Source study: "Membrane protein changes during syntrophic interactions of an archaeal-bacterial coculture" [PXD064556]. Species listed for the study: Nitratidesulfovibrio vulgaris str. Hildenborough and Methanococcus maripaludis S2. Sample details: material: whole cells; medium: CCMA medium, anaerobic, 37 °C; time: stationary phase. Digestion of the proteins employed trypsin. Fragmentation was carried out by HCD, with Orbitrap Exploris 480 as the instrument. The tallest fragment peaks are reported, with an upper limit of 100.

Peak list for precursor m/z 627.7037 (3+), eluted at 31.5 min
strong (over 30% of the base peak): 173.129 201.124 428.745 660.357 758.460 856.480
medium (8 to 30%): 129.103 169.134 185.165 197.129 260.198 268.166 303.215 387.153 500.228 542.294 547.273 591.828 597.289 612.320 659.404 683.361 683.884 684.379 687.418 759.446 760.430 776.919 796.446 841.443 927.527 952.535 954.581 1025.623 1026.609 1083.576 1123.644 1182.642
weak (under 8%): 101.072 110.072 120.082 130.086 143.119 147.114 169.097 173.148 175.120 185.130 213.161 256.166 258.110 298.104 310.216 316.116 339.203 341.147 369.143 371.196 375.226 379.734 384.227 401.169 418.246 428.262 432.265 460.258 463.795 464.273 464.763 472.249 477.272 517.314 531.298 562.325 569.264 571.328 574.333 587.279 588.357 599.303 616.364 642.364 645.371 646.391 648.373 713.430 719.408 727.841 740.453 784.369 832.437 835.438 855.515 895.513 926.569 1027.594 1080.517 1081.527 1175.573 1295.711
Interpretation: VKFAAGIAPVAPVIGDDLK
Match confidence: high, 99%
Mass error: +6.4 ppm
Share of listed intensity explained: 38%
Backbone bonds with an ion: 12 of 18
Protein match: Methenyltetrahydromethanopterin cyclohydrolase (mch, Q6LY02)
Neutral mass: 1880.089 Da
Peak labels: 147.11 is y1; 260.20 is y2; 375.23 is y3; 547.27 is y5; 660.36 is y6; 856.48 is y8; 428.75 is y8++; 927.53 is y9; 1123.64 is y11; 562.33 is y11++; 517.31 is b5; 574.33 is b6; 687.42 is b7; 758.46 is b8; 379.73 is b8++; 855.52 is b9; 428.26 is b9++; 954.58 is b10; 1025.62 is b11; 129.10 is y1-H2O; 130.09 is y1-NH3; 472.25 is y4-H2O; 645.37 is y13-H2O++; 740.45 is b8-H2O; 659.40 is b14-NH3++; 268.17 is int(APV); 310.22 is int(PVI); 339.20 is int(GIAP); 401.17 is int(IGDD); 597.29 is int(PVIGDD); 120.08 is imm. F
Probable co-eluting peptide: TVEDAAIVMGVIAGHDKR [z=3] - 175.12 is y1; 201.12 is b2; 303.22 is y2; 418.25 is y3; 612.32 is y5; 683.36 is y6; 796.45 is y7; 895.51 is y8; 952.54 is y9; 1083.58 is y10; 1182.64 is y11